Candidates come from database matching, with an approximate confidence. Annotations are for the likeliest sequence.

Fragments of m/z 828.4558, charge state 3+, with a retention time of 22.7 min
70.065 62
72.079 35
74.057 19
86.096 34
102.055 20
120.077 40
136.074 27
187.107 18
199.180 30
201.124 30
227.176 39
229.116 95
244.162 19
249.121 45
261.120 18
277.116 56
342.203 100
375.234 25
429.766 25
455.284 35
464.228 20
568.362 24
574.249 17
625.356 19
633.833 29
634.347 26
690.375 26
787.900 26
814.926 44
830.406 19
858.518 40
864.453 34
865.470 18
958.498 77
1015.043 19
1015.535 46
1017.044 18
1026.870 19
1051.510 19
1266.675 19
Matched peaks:
ion	m/z
imm(P)	70.065
imm(V)	72.079
imm(L/I)	86.096
imm(E)	102.055
internal-LL-CO	199.180
a2	201.124
internal-LL	227.176
b2	229.116
y2	244.162
b3	342.203
y7^2+	429.766
b4	455.284
b5	568.362
y14^2+	814.926
y7	858.518
y15^2+	864.453
y17^2+	958.498
y18^2+	1015.043
Putative IDs:
1. VELLISTVGPEEC(+57.02)VVPFLTRPK (90%)
Chemical formula: C113H187N27O33S
Calculated mass: 2482.3505 Da
Error: -2.0 ppm
Explained intensity: 57%
Backbone bonds with an ion: 8 of 21
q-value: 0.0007
Organism: Sus scrofa
Stretches of unproven order: V1-E2, S6-T7, G9-V15, P16-R20, P21-K22

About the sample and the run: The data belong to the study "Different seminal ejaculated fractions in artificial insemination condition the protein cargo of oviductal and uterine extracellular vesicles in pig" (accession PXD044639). The biological source of the sample is Sus scrofa domesticus. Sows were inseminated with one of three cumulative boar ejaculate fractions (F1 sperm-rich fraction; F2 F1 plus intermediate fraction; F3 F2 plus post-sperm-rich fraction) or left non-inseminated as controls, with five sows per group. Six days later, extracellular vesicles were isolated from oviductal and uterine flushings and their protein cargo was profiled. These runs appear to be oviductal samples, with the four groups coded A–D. Recorded for this sample: strain: Large White x Landrace crossbred sows; time: day 6 after onset of estrus or insemination; method: Agilent 6550 Q-TOF, reversed-phase C18, positive ESI, auto MS/MS. Proteins were subjected to digestion with trypsin. Note that fragmentation was by CID.